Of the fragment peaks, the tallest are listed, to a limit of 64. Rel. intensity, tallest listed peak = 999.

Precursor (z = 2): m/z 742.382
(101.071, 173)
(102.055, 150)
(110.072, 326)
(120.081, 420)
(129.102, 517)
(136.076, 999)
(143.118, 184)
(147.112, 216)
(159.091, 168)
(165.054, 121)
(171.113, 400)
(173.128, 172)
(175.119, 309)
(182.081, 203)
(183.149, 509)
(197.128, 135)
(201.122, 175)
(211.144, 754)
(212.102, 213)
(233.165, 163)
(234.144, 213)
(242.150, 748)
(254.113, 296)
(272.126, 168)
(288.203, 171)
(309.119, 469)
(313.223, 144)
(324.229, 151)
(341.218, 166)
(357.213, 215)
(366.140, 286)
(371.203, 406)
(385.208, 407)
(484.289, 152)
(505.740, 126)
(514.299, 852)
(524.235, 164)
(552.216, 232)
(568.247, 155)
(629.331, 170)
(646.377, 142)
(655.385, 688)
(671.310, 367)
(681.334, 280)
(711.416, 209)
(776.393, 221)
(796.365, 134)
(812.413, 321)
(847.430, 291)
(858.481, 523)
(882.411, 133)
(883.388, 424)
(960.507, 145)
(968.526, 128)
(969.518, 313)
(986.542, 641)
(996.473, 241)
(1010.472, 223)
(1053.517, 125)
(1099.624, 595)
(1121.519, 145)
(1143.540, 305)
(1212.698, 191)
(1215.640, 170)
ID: GLAVFISDIRNC(triox)K (prob. 0.85)
Chemical formula: C63H106N18O21S | Monoisotopic mass: 1482.7501 Da | Intensity explained: 23% | Measured neutral mass: 1482.749 Da | Order not shown by the fragments: G1-L2, R10-C12
Fragment assignments: 147.112 y1, 568.247 y4, 681.334 y5, 796.365 y6, 883.388 y7, 996.473 y8, 1143.540 y9, 171.113 b2, 242.150 b3, 341.218 b4, 129.102 y1-H2O, 143.118 a2, 313.223 a4, 120.081 Imm-F

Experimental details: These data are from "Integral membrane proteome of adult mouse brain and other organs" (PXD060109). Sample source (organism): Mus musculus. The sample: genotype: wild type; material: forebrain; extract: integral membrane fraction (carbonate-extracted); time: adult. Proteolysis was carried out with trypsin.